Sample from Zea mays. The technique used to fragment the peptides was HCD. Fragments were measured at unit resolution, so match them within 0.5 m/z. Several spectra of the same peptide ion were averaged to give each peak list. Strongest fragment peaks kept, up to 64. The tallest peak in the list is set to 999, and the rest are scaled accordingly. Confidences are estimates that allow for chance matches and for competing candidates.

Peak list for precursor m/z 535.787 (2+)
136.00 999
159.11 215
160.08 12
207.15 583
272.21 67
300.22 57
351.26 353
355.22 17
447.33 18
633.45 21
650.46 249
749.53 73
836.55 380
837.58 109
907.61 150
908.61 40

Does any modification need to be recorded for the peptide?
Nope.

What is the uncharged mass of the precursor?
M = (m/z − 1.00728) × 2 = 1069.559 Da.

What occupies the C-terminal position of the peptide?
The residue is lysine (K).

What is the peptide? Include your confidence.
YASVWIFGK (99%)

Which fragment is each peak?
immonium W 159.11, a(2) 207.15, y(3) 351.26, y(4)-NH3 447.33, y(5)-NH3 633.45, y(5) 650.46, y(6) 749.53, y(7) 836.55, y(7) iso1 837.58, y(8) 907.61, y(8) iso1 908.61